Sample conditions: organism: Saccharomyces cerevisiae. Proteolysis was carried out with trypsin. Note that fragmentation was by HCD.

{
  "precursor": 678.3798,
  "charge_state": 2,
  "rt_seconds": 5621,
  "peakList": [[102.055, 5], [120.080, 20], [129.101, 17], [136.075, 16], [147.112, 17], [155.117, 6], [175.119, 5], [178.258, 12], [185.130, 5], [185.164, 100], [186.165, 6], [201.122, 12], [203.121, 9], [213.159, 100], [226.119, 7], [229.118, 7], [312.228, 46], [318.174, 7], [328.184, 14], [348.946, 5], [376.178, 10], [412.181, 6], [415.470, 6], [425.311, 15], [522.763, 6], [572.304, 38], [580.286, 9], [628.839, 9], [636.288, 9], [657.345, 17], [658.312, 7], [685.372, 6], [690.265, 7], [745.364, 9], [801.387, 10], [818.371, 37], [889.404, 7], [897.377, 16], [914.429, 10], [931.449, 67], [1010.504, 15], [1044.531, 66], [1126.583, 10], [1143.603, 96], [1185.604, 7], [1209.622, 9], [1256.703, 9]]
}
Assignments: 147.112 (y(1)), 318.174 (y(3)), 818.371 (y(7)), 931.449 (y(8)), 1044.531 (y(9)), 522.763 (y(9)++), 1143.603 (y(10)), 572.304 (y(10)++), 628.839 (y(11)++), 213.159 (b(2)), 312.228 (b(3)), 425.311 (b(4)), 129.101 (y(1)-H2O), 914.429 (y(8)-NH3), 1126.583 (y(10)-NH3), 185.164 (a(2)), 136.075 (immonium Y)
Top candidate: VIVILTDVYGNK plus a sodium ion in place of a proton (+21.982 Da), site not determined, 90%